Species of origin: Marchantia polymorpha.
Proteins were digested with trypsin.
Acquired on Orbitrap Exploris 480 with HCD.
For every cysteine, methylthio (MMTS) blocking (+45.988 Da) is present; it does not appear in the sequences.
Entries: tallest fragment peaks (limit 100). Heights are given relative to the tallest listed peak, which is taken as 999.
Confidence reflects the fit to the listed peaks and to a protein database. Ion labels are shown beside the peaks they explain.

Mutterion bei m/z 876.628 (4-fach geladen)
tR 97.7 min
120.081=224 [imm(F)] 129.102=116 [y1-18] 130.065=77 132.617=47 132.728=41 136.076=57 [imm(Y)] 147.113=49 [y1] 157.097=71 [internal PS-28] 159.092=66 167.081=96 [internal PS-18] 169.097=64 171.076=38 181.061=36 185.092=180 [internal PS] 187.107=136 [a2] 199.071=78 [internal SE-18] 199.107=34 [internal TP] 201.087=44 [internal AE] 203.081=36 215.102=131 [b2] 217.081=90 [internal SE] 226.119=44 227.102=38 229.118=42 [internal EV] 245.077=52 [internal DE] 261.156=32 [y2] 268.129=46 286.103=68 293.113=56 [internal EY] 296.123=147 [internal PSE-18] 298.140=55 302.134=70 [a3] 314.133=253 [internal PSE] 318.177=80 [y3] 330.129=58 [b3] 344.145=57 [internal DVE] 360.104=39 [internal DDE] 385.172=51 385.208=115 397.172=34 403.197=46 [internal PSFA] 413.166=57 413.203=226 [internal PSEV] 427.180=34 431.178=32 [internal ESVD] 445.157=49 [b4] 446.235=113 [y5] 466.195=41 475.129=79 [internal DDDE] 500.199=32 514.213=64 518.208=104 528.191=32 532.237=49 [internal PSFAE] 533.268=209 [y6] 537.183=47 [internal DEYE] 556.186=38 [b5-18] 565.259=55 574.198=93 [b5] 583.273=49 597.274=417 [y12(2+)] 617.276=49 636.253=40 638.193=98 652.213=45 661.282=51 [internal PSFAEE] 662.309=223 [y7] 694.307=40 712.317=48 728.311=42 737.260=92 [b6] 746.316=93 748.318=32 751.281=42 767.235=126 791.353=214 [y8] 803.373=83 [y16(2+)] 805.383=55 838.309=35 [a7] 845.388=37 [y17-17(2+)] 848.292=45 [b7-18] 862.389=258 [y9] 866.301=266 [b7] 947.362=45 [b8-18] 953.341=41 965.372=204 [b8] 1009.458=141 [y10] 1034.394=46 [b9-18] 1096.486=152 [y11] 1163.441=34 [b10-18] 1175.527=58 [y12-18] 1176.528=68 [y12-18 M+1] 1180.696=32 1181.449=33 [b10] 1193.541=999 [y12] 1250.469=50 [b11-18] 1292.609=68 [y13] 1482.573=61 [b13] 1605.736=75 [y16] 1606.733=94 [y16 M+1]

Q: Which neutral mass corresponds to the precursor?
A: 3502.483 Da, from (m/z − 1.00728) × 4.

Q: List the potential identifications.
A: VDDDEYEVSESVDVESTPSEVPSFAEESGAGNK
Confidence: high, 99%

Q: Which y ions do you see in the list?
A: y1, y2, y3, y5, y6, y7, y8, y9, y10, y11, y12, y13 and y16.

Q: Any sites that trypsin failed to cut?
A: None.

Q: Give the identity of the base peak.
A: What appears at m/z 1193.541 is y12, namely the last 12 residues (PSFAEESGAGNK), charge 1+.

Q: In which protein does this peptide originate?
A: Eukaryotic translation initiation factor 5B (AXG93_4242s1090, A0A176VVP8), residues 131 to 163 (shared; other genes: 1).